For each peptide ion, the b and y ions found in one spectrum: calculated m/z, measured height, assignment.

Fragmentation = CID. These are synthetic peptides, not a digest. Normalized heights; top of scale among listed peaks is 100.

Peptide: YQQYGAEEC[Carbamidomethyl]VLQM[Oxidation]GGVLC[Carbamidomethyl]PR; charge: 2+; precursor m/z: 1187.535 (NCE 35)
productMz:1146.576, y:100, annotation:y10
productMz:1033.492, y:65, annotation:y9
productMz:905.433, y:49, annotation:y8
productMz:1942.867, y:46, annotation:b17
productMz:758.398, y:42, annotation:y7
productMz:1405.675, y:39, annotation:y12
productMz:432.202, y:36, annotation:y3
productMz:545.286, y:36, annotation:y4
productMz:1534.717, y:34, annotation:y13
productMz:1791.819, y:31, annotation:y16
productMz:1663.760, y:29, annotation:y14
productMz:1341.578, y:28, annotation:b11
productMz:1041.974, y:28, annotation:y18(2+)
productMz:1829.783, y:26, annotation:b16
productMz:1469.637, y:25, annotation:b12
productMz:969.395, y:22, annotation:b8
productMz:1616.672, y:22, annotation:b13
productMz:1245.644, y:22, annotation:y11
productMz:1228.494, y:18, annotation:b10
productMz:1954.882, y:16, annotation:y17
productMz:701.376, y:11, annotation:y6
productMz:1734.797, y:10, annotation:y15
productMz:1129.426, y:10, annotation:b9
productMz:644.355, y:9, annotation:y5
productMz:977.945, y:8, annotation:y17(2+)
productMz:840.352, y:8, annotation:b7
productMz:1730.715, y:7, annotation:b15
productMz:1673.693, y:7, annotation:b14
productMz:583.251, y:6, annotation:b4
productMz:711.310, y:6, annotation:b6
productMz:420.188, y:4, annotation:b3
productMz:1106.003, y:3, annotation:y19(2+)
productMz:640.273, y:2, annotation:b5
productMz:623.326, y:1, annotation:y11(2+)
productMz:896.413, y:1, annotation:y16(2+)
productMz:832.384, y:1, annotation:y14(2+)
productMz:573.792, y:1, annotation:y10(2+)
productMz:703.341, y:1, annotation:y12(2+)

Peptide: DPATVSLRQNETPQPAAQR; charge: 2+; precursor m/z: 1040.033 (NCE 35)
productMz:982.519, y:100, annotation:y18(2+)
productMz:868.464, y:4, annotation:y8
productMz:933.993, y:2, annotation:y17(2+)
productMz:1211.601, y:2, annotation:b11
productMz:767.416, y:2, annotation:y7
productMz:542.305, y:1, annotation:y5
productMz:1312.649, y:1, annotation:b12
productMz:1537.760, y:1, annotation:b14
productMz:1239.608, y:1, annotation:y11
productMz:952.977, y:1, annotation:b18(2+)
productMz:997.506, y:1, annotation:y9
productMz:840.457, y:1, annotation:b8
productMz:1111.549, y:1, annotation:y10
productMz:1904.946, y:1, annotation:b18
productMz:754.900, y:1, annotation:y13(2+)
productMz:968.516, y:1, annotation:b9
productMz:847.950, y:1, annotation:y15(2+)
productMz:1082.559, y:1, annotation:b10
productMz:798.416, y:1, annotation:y14(2+)
productMz:888.947, y:1, annotation:b17(2+)
productMz:374.215, y:1, annotation:y3
productMz:853.429, y:1, annotation:b16(2+)
productMz:698.358, y:1, annotation:y12(2+)
productMz:670.363, y:1, annotation:y6
productMz:1705.850, y:1, annotation:b16
productMz:1776.887, y:1, annotation:b17
productMz:1395.709, y:1, annotation:y12
productMz:705.355, y:1, annotation:b13(2+)
productMz:484.240, y:1, annotation:b5
productMz:385.172, y:1, annotation:b4
productMz:656.828, y:1, annotation:b12(2+)
productMz:684.356, y:1, annotation:b7
productMz:620.307, y:1, annotation:y11(2+)
productMz:606.304, y:1, annotation:b11(2+)
productMz:571.272, y:1, annotation:b6
productMz:303.178, y:1, annotation:y2
productMz:445.252, y:1, annotation:y4
productMz:769.384, y:1, annotation:b14(2+)
productMz:1595.825, y:1, annotation:y14

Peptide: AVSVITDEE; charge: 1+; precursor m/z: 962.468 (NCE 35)
productMz:815.415, y:100, annotation:b8
productMz:686.372, y:40, annotation:b7
productMz:606.262, y:32, annotation:y5
productMz:792.362, y:28, annotation:y7
productMz:470.297, y:26, annotation:b5
productMz:571.345, y:17, annotation:b6
productMz:705.330, y:16, annotation:y6
productMz:493.178, y:11, annotation:y4
productMz:357.213, y:8, annotation:b4
productMz:392.130, y:6, annotation:y3

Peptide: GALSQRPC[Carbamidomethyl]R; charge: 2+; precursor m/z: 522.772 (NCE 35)
productMz:432.202, y:100, annotation:y3
productMz:613.342, y:70, annotation:b6
productMz:458.743, y:39, annotation:y7(2+)
productMz:402.201, y:31, annotation:y6(2+)
productMz:710.394, y:26, annotation:b7
productMz:870.425, y:22, annotation:b8
productMz:175.119, y:20, annotation:y1
productMz:329.182, y:19, annotation:b4
productMz:494.261, y:18, annotation:y8(2+)
productMz:457.241, y:17, annotation:b5
productMz:242.150, y:15, annotation:b3
productMz:294.655, y:10, annotation:y4(2+)
productMz:716.362, y:10, annotation:y5
productMz:803.394, y:10, annotation:y6
productMz:335.150, y:8, annotation:y2
productMz:588.303, y:8, annotation:y4
productMz:435.716, y:7, annotation:b8(2+)
productMz:916.478, y:5, annotation:y7
productMz:307.174, y:1, annotation:b6(2+)

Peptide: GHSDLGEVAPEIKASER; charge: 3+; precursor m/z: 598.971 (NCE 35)
productMz:800.912, y:100, annotation:y15(2+)
productMz:465.256, y:39, annotation:y8(2+)
productMz:757.396, y:36, annotation:y14(2+)
productMz:643.341, y:21, annotation:y12(2+)
productMz:929.505, y:19, annotation:y8
productMz:590.326, y:16, annotation:y5
productMz:699.883, y:13, annotation:y13(2+)
productMz:550.309, y:13, annotation:y10(2+)
productMz:866.400, y:12, annotation:b9
productMz:195.088, y:12, annotation:b2
productMz:500.775, y:10, annotation:y9(2+)
productMz:462.231, y:9, annotation:y4
productMz:696.295, y:8, annotation:b7
productMz:510.231, y:7, annotation:b5
productMz:703.410, y:6, annotation:y6
productMz:352.208, y:6, annotation:y6(2+)
productMz:795.363, y:6, annotation:b8
productMz:1000.542, y:4, annotation:y9
productMz:282.120, y:4, annotation:b3
productMz:397.147, y:3, annotation:b4
productMz:567.252, y:3, annotation:b6
productMz:398.185, y:3, annotation:b8(2+)
productMz:1092.496, y:2, annotation:b11
productMz:391.194, y:2, annotation:y3
productMz:614.830, y:2, annotation:y11(2+)
productMz:196.100, y:2, annotation:y3(2+)
productMz:832.452, y:2, annotation:y7
productMz:482.230, y:1, annotation:b10(2+)
productMz:295.666, y:1, annotation:y5(2+)
productMz:433.704, y:1, annotation:b9(2+)
productMz:1205.580, y:1, annotation:b12
productMz:1099.611, y:1, annotation:y10
productMz:175.119, y:1, annotation:y1
productMz:702.859, y:1, annotation:b14(2+)
productMz:199.077, y:1, annotation:b4(2+)
productMz:284.130, y:1, annotation:b6(2+)
productMz:746.376, y:1, annotation:b15(2+)
productMz:304.162, y:1, annotation:y2
productMz:416.730, y:1, annotation:y7(2+)
productMz:869.442, y:1, annotation:y16(2+)
productMz:667.341, y:1, annotation:b13(2+)
productMz:546.751, y:1, annotation:b11(2+)
productMz:1285.675, y:1, annotation:y12
productMz:603.293, y:1, annotation:b12(2+)
productMz:255.619, y:1, annotation:b5(2+)
productMz:1333.675, y:1, annotation:b13
productMz:963.453, y:1, annotation:b10

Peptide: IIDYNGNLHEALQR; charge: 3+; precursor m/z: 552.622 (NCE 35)
productMz:715.345, y:100, annotation:y12(2+)
productMz:227.175, y:4, annotation:b2
productMz:576.299, y:2, annotation:y10(2+)
productMz:342.202, y:1, annotation:b3
productMz:519.278, y:1, annotation:y9(2+)
productMz:505.266, y:1, annotation:b4
productMz:520.762, y:1, annotation:b9(2+)
productMz:616.341, y:1, annotation:y5
productMz:490.767, y:1, annotation:y8(2+)
productMz:416.262, y:1, annotation:y3
productMz:753.400, y:1, annotation:y6
productMz:676.330, y:1, annotation:b6
productMz:377.204, y:1, annotation:y6(2+)
productMz:619.309, y:1, annotation:b5
productMz:487.299, y:1, annotation:y4
productMz:677.344, y:1, annotation:b12(2+)
productMz:620.801, y:1, annotation:b11(2+)
productMz:433.746, y:1, annotation:y7(2+)
productMz:303.178, y:1, annotation:y2
productMz:175.119, y:1, annotation:y1
productMz:903.457, y:1, annotation:b8
productMz:741.373, y:1, annotation:b13(2+)
productMz:1037.549, y:1, annotation:y9
productMz:790.373, y:1, annotation:b7
productMz:244.153, y:1, annotation:y4(2+)
productMz:980.527, y:1, annotation:y8
productMz:585.283, y:1, annotation:b10(2+)
productMz:1169.559, y:1, annotation:b10
productMz:1240.596, y:1, annotation:b11

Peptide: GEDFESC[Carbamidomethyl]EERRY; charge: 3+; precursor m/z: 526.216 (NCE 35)
productMz:695.788, y:100, annotation:y10(2+)
productMz:564.741, y:23, annotation:y8(2+)
productMz:638.275, y:19, annotation:y9(2+)
productMz:500.219, y:14, annotation:y7(2+)
productMz:187.071, y:7, annotation:b2
productMz:494.283, y:5, annotation:y3
productMz:302.098, y:4, annotation:b3
productMz:449.167, y:2, annotation:b4
productMz:578.209, y:2, annotation:b5
productMz:456.703, y:2, annotation:y6(2+)
productMz:312.167, y:1, annotation:y4(2+)
productMz:182.081, y:1, annotation:y1
productMz:698.283, y:1, annotation:b11(2+)
productMz:247.645, y:1, annotation:y3(2+)
productMz:376.688, y:1, annotation:y5(2+)
productMz:665.241, y:1, annotation:b6
productMz:620.233, y:1, annotation:b10(2+)
productMz:825.272, y:1, annotation:b7
productMz:338.182, y:1, annotation:y2
productMz:954.315, y:1, annotation:b8
productMz:760.310, y:1, annotation:y11(2+)
productMz:623.326, y:1, annotation:y4
productMz:1083.357, y:1, annotation:b9
productMz:912.399, y:1, annotation:y6

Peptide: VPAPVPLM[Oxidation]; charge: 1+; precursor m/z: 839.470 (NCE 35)
productMz:464.287, y:100, annotation:b5
productMz:376.190, y:97, annotation:y3
productMz:572.311, y:77, annotation:y5
productMz:674.424, y:55, annotation:b7
productMz:365.218, y:22, annotation:b4
productMz:643.348, y:20, annotation:y6
productMz:740.401, y:15, annotation:y7
productMz:561.340, y:4, annotation:b6
productMz:268.166, y:3, annotation:b3
productMz:279.137, y:3, annotation:y2
productMz:475.258, y:2, annotation:y4

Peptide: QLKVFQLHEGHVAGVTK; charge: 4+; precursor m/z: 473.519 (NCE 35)
productMz:574.315, y:100, annotation:y11(2+)
productMz:574.356, y:100, annotation:y6
productMz:384.722, y:86, annotation:y8(2+)
productMz:404.250, y:85, annotation:y4
productMz:517.773, y:84, annotation:y10(2+)
productMz:550.642, y:62, annotation:y15(3+)
productMz:582.321, y:59, annotation:b16(3+)
productMz:475.287, y:55, annotation:y5
productMz:287.682, y:39, annotation:y6(2+)
productMz:659.357, y:38, annotation:b11(2+)
productMz:507.944, y:35, annotation:y14(3+)
productMz:562.317, y:29, annotation:b9(2+)
productMz:345.517, y:25, annotation:y10(3+)
productMz:449.243, y:23, annotation:y9(2+)
productMz:248.160, y:22, annotation:y2
productMz:588.337, y:18, annotation:y16(3+)
productMz:496.609, y:16, annotation:b13(3+)
productMz:383.212, y:16, annotation:y11(3+)
productMz:356.211, y:13, annotation:y7(2+)
productMz:638.344, y:13, annotation:y12(2+)
productMz:147.113, y:8, annotation:y1
productMz:429.266, y:7, annotation:b7(2+)
productMz:616.382, y:7, annotation:b5
productMz:347.229, y:7, annotation:y3
productMz:768.436, y:7, annotation:y8
productMz:515.616, y:6, annotation:b14(3+)
productMz:761.412, y:6, annotation:y14(2+)
productMz:711.415, y:5, annotation:y7
productMz:711.878, y:5, annotation:y13(2+)
productMz:299.831, y:4, annotation:y9(3+)
productMz:897.479, y:4, annotation:y9
productMz:497.795, y:4, annotation:b8(2+)
productMz:242.150, y:3, annotation:b2
productMz:372.724, y:3, annotation:b6(2+)
productMz:375.213, y:3, annotation:b9(3+)
productMz:548.639, y:3, annotation:b15(3+)
productMz:394.221, y:3, annotation:b10(3+)
productMz:744.410, y:3, annotation:b13(2+)
productMz:744.440, y:3, annotation:b6
productMz:238.147, y:2, annotation:y5(2+)
productMz:474.921, y:2, annotation:y13(3+)
productMz:590.827, y:1, annotation:b10(2+)
productMz:370.245, y:1, annotation:b3
productMz:822.454, y:1, annotation:b15(2+)
productMz:708.891, y:1, annotation:b12(2+)
productMz:174.118, y:1, annotation:y3(2+)
productMz:235.160, y:1, annotation:b4(2+)
productMz:332.199, y:1, annotation:b8(3+)
productMz:256.817, y:1, annotation:y8(3+)
productMz:857.524, y:1, annotation:b7
productMz:1147.622, y:1, annotation:y11
productMz:1034.538, y:1, annotation:y10
productMz:472.930, y:1, annotation:b12(3+)
productMz:469.313, y:1, annotation:b4
productMz:1180.647, y:1, annotation:b10
productMz:994.583, y:1, annotation:b8
productMz:1275.680, y:1, annotation:y12
productMz:825.460, y:1, annotation:y15(2+)

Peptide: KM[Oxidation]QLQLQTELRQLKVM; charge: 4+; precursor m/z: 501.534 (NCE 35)
productMz:679.895, y:100, annotation:y11(2+)
productMz:559.324, y:77, annotation:y9(2+)
productMz:623.353, y:51, annotation:y10(2+)
productMz:323.173, y:33, annotation:b5(2+)
productMz:645.339, y:33, annotation:b5
productMz:615.332, y:31, annotation:b10(2+)
productMz:379.715, y:22, annotation:b6(2+)
productMz:444.278, y:20, annotation:y7(2+)
productMz:490.306, y:16, annotation:y4
productMz:517.280, y:16, annotation:b4
productMz:415.904, y:13, annotation:y10(3+)
productMz:443.744, y:12, annotation:b7(2+)
productMz:404.196, y:10, annotation:b3
productMz:508.800, y:9, annotation:y8(2+)
productMz:245.657, y:8, annotation:y4(2+)
productMz:743.924, y:6, annotation:y12(2+)
productMz:758.423, y:5, annotation:b6
productMz:373.218, y:4, annotation:y9(3+)
productMz:618.364, y:4, annotation:y5
productMz:618.693, y:4, annotation:b15(3+)
productMz:259.144, y:4, annotation:b4(2+)
productMz:774.465, y:3, annotation:y6
productMz:533.980, y:3, annotation:y13(3+)
productMz:576.666, y:2, annotation:y14(3+)
productMz:150.058, y:2, annotation:y1
productMz:276.138, y:2, annotation:b2
productMz:542.971, y:2, annotation:b13(3+)
productMz:558.790, y:1, annotation:b9(2+)
productMz:377.222, y:1, annotation:y3
productMz:693.382, y:1, annotation:b11(2+)
productMz:339.536, y:1, annotation:y8(3+)
productMz:757.411, y:1, annotation:b12(2+)
productMz:249.127, y:1, annotation:y2
productMz:886.482, y:1, annotation:b7
productMz:887.549, y:1, annotation:y7
productMz:296.521, y:1, annotation:y7(3+)
productMz:505.277, y:1, annotation:b12(3+)
productMz:864.495, y:1, annotation:y14(2+)
productMz:800.466, y:1, annotation:y13(2+)
productMz:189.114, y:1, annotation:y3(2+)
productMz:878.001, y:1, annotation:b14(2+)
productMz:1117.640, y:1, annotation:y9
productMz:1016.592, y:1, annotation:y8

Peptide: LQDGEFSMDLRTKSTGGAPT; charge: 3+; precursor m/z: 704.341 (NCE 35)
productMz:935.436, y:100, annotation:y18(2+)
productMz:877.923, y:16, annotation:y17(2+)
productMz:947.952, y:15, annotation:b18(2+)
productMz:544.807, y:13, annotation:y11(2+)
productMz:784.891, y:10, annotation:y15(2+)
productMz:999.465, y:4, annotation:y19(2+)
productMz:242.150, y:3, annotation:b2
productMz:849.412, y:2, annotation:y16(2+)
productMz:1023.409, y:2, annotation:b9
productMz:667.840, y:2, annotation:y13(2+)
productMz:217.118, y:2, annotation:y2
productMz:357.177, y:1, annotation:b3
productMz:690.309, y:1, annotation:b6
productMz:543.241, y:1, annotation:b5
productMz:711.356, y:1, annotation:y14(2+)
productMz:912.433, y:1, annotation:b17(2+)
productMz:819.421, y:1, annotation:y9
productMz:602.320, y:1, annotation:y12(2+)
productMz:761.372, y:1, annotation:b13(2+)
productMz:996.478, y:1, annotation:b19(2+)
productMz:777.341, y:1, annotation:b7
productMz:883.923, y:1, annotation:b16(2+)
productMz:1088.606, y:1, annotation:y11
productMz:646.801, y:1, annotation:b11(2+)
productMz:855.412, y:1, annotation:b15(2+)
productMz:804.888, y:1, annotation:b14(2+)
productMz:590.278, y:1, annotation:y7
productMz:503.246, y:1, annotation:y6
productMz:908.382, y:1, annotation:b8
productMz:488.265, y:1, annotation:y10(2+)
productMz:975.522, y:1, annotation:y10
productMz:414.198, y:1, annotation:b4
productMz:718.373, y:1, annotation:y8
productMz:1292.594, y:1, annotation:b11
productMz:288.155, y:1, annotation:y3
productMz:402.198, y:1, annotation:y5
productMz:1393.642, y:1, annotation:b12
productMz:697.324, y:1, annotation:b12(2+)
productMz:345.177, y:1, annotation:y4
productMz:1334.673, y:1, annotation:y13
productMz:1203.633, y:1, annotation:y12
productMz:1136.493, y:1, annotation:b10
productMz:410.214, y:1, annotation:y9(2+)
productMz:1421.705, y:1, annotation:y14
productMz:1608.769, y:1, annotation:b14
productMz:1521.737, y:1, annotation:b13

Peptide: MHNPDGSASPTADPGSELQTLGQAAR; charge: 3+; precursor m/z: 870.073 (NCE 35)
productMz:664.352, y:100, annotation:y13(2+)
productMz:502.273, y:69, annotation:y5
productMz:1281.516, y:63, annotation:b13
productMz:1053.974, y:61, annotation:b21(2+)
productMz:856.434, y:40, annotation:y17(2+)
productMz:946.908, y:36, annotation:b19(2+)
productMz:897.352, y:33, annotation:b9
productMz:1217.551, y:33, annotation:b25(2+)
productMz:1146.514, y:32, annotation:b23(2+)
productMz:716.405, y:32, annotation:y7
productMz:1182.032, y:29, annotation:b24(2+)
productMz:844.464, y:29, annotation:y8
productMz:826.336, y:26, annotation:b17(2+)
productMz:1327.696, y:25, annotation:y13
productMz:997.431, y:24, annotation:b20(2+)
productMz:1082.484, y:23, annotation:b22(2+)
productMz:615.357, y:23, annotation:y6
productMz:641.262, y:20, annotation:b13(2+)
productMz:957.548, y:18, annotation:y9
productMz:899.950, y:17, annotation:y18(2+)
productMz:810.320, y:14, annotation:b8
productMz:1173.622, y:13, annotation:y11
productMz:1166.490, y:11, annotation:b12
productMz:445.252, y:11, annotation:y4
productMz:761.815, y:9, annotation:b16(2+)
productMz:1442.723, y:9, annotation:y14
productMz:721.865, y:8, annotation:y14(2+)
productMz:1086.590, y:7, annotation:y10
productMz:317.193, y:7, annotation:y3
productMz:882.878, y:7, annotation:b18(2+)
productMz:718.299, y:6, annotation:b15(2+)
productMz:1113.535, y:5, annotation:y23(2+)
productMz:1095.452, y:4, annotation:b11
productMz:1170.557, y:4, annotation:y24(2+)
productMz:1007.495, y:4, annotation:y21(2+)
productMz:1230.644, y:4, annotation:y12
productMz:739.283, y:4, annotation:b7
productMz:978.985, y:3, annotation:y20(2+)
productMz:583.748, y:3, annotation:b12(2+)
productMz:383.150, y:3, annotation:b3
productMz:595.229, y:3, annotation:b5
productMz:935.469, y:2, annotation:y19(2+)
productMz:1651.665, y:2, annotation:b17
productMz:269.107, y:2, annotation:b2
productMz:1435.591, y:2, annotation:b15
productMz:479.277, y:2, annotation:y9(2+)
productMz:652.251, y:2, annotation:b6
productMz:1764.749, y:1, annotation:b18
productMz:757.384, y:1, annotation:y15(2+)
productMz:994.405, y:1, annotation:b10
productMz:246.156, y:1, annotation:y2
productMz:548.230, y:1, annotation:b11(2+)
productMz:480.202, y:1, annotation:b4
productMz:422.735, y:1, annotation:y8(2+)
productMz:587.315, y:1, annotation:y11(2+)
productMz:1513.760, y:1, annotation:y15
productMz:1614.808, y:1, annotation:y16
productMz:1892.808, y:1, annotation:b19
productMz:1378.569, y:1, annotation:b14
productMz:1711.861, y:1, annotation:y17
productMz:1522.623, y:1, annotation:b16
productMz:1239.086, y:1, annotation:y25(2+)
productMz:370.145, y:1, annotation:b7(2+)
productMz:358.706, y:1, annotation:y7(2+)

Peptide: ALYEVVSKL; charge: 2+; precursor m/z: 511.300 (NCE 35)
productMz:446.297, y:100, annotation:y4
productMz:890.498, y:70, annotation:b8
productMz:675.371, y:38, annotation:b6
productMz:576.303, y:26, annotation:b5
productMz:762.403, y:17, annotation:b7
productMz:837.472, y:16, annotation:y7
productMz:477.234, y:10, annotation:b4
productMz:419.239, y:8, annotation:y7(2+)
productMz:347.229, y:6, annotation:y3
productMz:674.408, y:6, annotation:y6
productMz:185.128, y:5, annotation:b2
productMz:545.366, y:5, annotation:y5
productMz:348.192, y:4, annotation:b3
productMz:260.197, y:3, annotation:y2
productMz:950.556, y:1, annotation:y8
productMz:337.708, y:1, annotation:y6(2+)
productMz:273.186, y:1, annotation:y5(2+)

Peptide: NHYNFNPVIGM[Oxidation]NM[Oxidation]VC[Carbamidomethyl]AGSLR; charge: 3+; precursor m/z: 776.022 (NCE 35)
productMz:614.268, y:100, annotation:y11(2+)
productMz:1099.532, y:81, annotation:b9
productMz:832.371, y:69, annotation:b14(2+)
productMz:663.324, y:64, annotation:y6
productMz:790.327, y:64, annotation:b6
productMz:670.810, y:60, annotation:y12(2+)
productMz:1227.528, y:59, annotation:y11
productMz:947.905, y:52, annotation:b16(2+)
productMz:986.448, y:51, annotation:b8
productMz:762.393, y:44, annotation:y7
productMz:912.387, y:38, annotation:b15(2+)
productMz:444.193, y:36, annotation:b7(2+)
productMz:1076.474, y:33, annotation:b19(2+)
productMz:1019.932, y:31, annotation:b18(2+)
productMz:976.416, y:30, annotation:b17(2+)
productMz:432.257, y:29, annotation:y4
productMz:768.870, y:29, annotation:y14(2+)
productMz:503.294, y:27, annotation:y5
productMz:1340.612, y:26, annotation:y12
productMz:550.270, y:26, annotation:b9(2+)
productMz:493.728, y:24, annotation:b8(2+)
productMz:1023.471, y:21, annotation:y9
productMz:652.298, y:17, annotation:b11(2+)
productMz:676.284, y:15, annotation:b5
productMz:578.780, y:15, annotation:b10(2+)
productMz:899.426, y:14, annotation:y16(2+)
productMz:512.239, y:14, annotation:y9(2+)
productMz:375.235, y:13, annotation:y3
productMz:709.320, y:12, annotation:b12(2+)
productMz:395.667, y:12, annotation:b6(2+)
productMz:1156.553, y:11, annotation:b10
productMz:909.428, y:11, annotation:y8
productMz:585.757, y:10, annotation:y10(2+)
productMz:1170.506, y:9, annotation:y10
productMz:288.203, y:8, annotation:y2
productMz:1037.979, y:8, annotation:y18(2+)
productMz:1303.589, y:6, annotation:b11
productMz:825.892, y:6, annotation:y15(2+)
productMz:529.215, y:5, annotation:b4
productMz:415.172, y:5, annotation:b3
productMz:720.344, y:3, annotation:y13(2+)
productMz:782.837, y:3, annotation:b13(2+)
productMz:1106.508, y:3, annotation:y19(2+)
productMz:455.218, y:2, annotation:y8(2+)
productMz:332.166, y:2, annotation:y6(2+)
productMz:956.447, y:2, annotation:y17(2+)
productMz:381.700, y:2, annotation:y7(2+)
productMz:1417.632, y:1, annotation:b12
productMz:1663.736, y:1, annotation:b14
productMz:887.379, y:1, annotation:b7
productMz:1439.680, y:1, annotation:y13
productMz:252.109, y:1, annotation:b2
productMz:252.150, y:1, annotation:y5(2+)
productMz:1564.667, y:1, annotation:b13
productMz:265.111, y:1, annotation:b4(2+)